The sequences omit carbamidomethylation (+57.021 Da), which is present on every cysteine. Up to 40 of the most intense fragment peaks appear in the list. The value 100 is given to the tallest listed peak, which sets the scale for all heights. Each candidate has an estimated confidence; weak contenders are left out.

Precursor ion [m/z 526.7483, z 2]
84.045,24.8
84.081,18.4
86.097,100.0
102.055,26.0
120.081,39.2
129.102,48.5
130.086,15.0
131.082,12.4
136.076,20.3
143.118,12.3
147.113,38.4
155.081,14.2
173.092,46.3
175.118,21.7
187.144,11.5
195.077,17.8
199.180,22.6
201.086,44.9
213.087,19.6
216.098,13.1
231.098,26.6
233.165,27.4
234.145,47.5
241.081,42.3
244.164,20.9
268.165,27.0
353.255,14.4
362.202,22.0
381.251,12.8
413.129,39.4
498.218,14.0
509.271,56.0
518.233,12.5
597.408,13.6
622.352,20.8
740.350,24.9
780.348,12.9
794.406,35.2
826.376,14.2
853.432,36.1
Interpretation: EEGDIFQSK (confidence 0.99)
Modified residues: none; Molecular formula: C45H69N11O18; Mass error: -0.1 ppm; Intensity explained: 58%; Bonds covered: 6 of 8; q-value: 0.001
Peak labels:
84.05 → Imm-E-H2O
84.08 → Imm-K-NH3
86.10 → Imm-L/I
102.06 → a1
120.08 → Imm-F
129.10 → y1-H2O
130.09 → y1-NH3
147.11 → y1
216.10 → internal-QS
231.10 → a2
234.15 → y2
241.08 → b2-H2O
362.20 → y3
413.13 → b4-H2O
509.27 → y4
518.23 → precursor-NH3(2+)
622.35 → y5
794.41 → y7

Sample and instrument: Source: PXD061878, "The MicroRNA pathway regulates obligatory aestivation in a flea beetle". Source organism: Psylliodes chrysocephalus. Sample conditions: material: whole body, adult females (pool of 4). Digestion protease: trypsin. Fragmentation was carried out by HCD, with Q Exactive as the instrument.